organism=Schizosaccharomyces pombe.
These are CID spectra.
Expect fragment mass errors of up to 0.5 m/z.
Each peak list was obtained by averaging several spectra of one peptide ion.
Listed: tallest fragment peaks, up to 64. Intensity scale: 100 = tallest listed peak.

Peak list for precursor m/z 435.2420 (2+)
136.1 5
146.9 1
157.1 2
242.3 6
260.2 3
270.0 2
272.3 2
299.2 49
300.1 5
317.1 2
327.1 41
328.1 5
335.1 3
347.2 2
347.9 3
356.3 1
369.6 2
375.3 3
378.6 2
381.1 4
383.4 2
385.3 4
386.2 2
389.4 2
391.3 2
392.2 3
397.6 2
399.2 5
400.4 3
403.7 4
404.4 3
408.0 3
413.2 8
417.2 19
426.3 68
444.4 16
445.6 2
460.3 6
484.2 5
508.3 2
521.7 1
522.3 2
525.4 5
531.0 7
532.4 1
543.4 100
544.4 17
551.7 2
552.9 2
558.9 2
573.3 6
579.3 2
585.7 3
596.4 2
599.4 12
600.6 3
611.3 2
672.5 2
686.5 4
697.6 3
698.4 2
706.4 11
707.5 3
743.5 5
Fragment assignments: 260.2 -> y2 +LK, 444.4 -> y4 +PS, 543.4 -> y5 +V, 706.4 -> y6 +Y, 327.1 -> b2 +YY, 242.3 -> y2-H2O, 525.4 -> y5-H2O, 299.2 -> a2, 544.4 -> y5 isotope, 707.5 -> y6 isotope
Plausible peptides:
1. YYVPSLK - 0.99
Modifications: none
Calculated mass: 868.4695 Da
Intensity explained: 50%
Order not shown by the fragments: P4-S5, L6-K7